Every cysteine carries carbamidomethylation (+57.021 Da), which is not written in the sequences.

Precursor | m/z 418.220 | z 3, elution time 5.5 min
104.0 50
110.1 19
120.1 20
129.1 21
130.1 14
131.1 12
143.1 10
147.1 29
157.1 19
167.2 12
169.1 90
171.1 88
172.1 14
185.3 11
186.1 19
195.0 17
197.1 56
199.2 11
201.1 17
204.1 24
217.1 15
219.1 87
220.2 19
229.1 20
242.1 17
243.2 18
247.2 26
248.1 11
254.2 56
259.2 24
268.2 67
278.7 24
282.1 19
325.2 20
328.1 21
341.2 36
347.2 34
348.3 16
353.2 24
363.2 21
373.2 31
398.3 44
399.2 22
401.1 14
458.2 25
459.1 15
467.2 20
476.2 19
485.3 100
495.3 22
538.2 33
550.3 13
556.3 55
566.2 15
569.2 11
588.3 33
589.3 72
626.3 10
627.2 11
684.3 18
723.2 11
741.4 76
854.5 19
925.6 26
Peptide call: MPVALGGAASGHGK
ID confidence: 99%
Modified residues: none
Explained intensity: 36%
Bonds covered: 12 of 13
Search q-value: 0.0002
Fragment matches: Imm-M (104.0) | Imm-H (110.1) | y1-H2O (129.1) | y1 (147.1) | y2-H2O (186.1) | a2 (201.1) | y2 (204.1) | b2 (229.1) | y5^2 (243.2) | y6^2 (278.7) | b3 (328.1) | y3 (341.2) | y4 (398.3) | y5-H2O (467.2) | y5 (485.3) | y6 (556.3) | b7 (626.3) | y8 (684.3) | y9 (741.4) | y10 (854.5) | y11 (925.6)

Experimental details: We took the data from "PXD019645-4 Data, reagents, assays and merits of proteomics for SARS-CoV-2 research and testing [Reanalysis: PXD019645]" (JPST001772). Digestion enzyme: trypsin. The instrument in this experiment was Orbitrap Fusion Lumos. Fragment masses are of low resolution, good to about 0.5 m/z.